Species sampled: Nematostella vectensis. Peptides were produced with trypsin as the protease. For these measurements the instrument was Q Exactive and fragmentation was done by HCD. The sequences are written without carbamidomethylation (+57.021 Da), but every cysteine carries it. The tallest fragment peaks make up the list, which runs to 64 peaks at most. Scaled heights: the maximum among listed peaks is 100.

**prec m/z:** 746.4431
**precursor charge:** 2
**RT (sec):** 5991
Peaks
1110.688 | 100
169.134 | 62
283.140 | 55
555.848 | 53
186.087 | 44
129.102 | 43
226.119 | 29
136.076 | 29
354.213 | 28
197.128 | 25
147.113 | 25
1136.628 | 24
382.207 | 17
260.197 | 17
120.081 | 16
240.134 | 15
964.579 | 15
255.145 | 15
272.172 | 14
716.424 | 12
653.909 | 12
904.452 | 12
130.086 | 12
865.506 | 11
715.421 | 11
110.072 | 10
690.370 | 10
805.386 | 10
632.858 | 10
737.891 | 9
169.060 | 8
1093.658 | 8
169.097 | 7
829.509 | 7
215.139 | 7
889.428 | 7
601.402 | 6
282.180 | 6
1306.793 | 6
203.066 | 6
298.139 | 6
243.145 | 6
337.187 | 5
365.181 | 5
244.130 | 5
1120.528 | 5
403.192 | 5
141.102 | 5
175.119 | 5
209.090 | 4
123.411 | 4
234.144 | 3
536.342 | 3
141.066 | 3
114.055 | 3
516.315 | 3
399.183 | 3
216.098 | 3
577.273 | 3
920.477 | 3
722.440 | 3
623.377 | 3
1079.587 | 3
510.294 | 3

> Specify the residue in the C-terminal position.
Lysine, i.e. K.

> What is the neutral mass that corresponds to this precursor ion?
1490.872 Da, the result of (m/z minus 1.00728) times 2.

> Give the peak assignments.
147.113 = y1, 601.402 = y5, 716.424 = y6, 829.509 = y7, 1110.688 = y10, 555.848 = y10^2, 653.909 = y12^2, 186.087 = b2, 283.140 = b3, 382.207 = b4, 129.102 = y1-18, 130.086 = y1-17, 1093.658 = y10-17, 169.060 = b2-17, 365.181 = b4-17, 255.145 = a3, 354.213 = a4, 141.102 = int(PA-28), 169.097 = int(PA), 169.134 = int(PV-28), 197.128 = int(PV), 243.145 = int(NK), 282.180 = int(PAL), 510.294 = int(PALLD), 623.377 = int(PALLDL)

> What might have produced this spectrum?
ANPVPALLDLVNKK
How sure: 90%

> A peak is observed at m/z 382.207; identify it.
The signal at m/z 382.207 corresponds to b4, namely the first 4 residues (ANPV), charge 1+.

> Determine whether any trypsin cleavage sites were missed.
n = 1; after K13.

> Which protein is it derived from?
Orn/DAP/Arg decarboxylase 2 N-terminal domain-containing protein (NEMVEDRAFT_v1g237274, A7SHW6), residues 67 to 80.

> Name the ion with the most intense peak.
That peak, m/z 1110.688, is y10: the last 10 residues (PALLDLVNKK), charge 1+.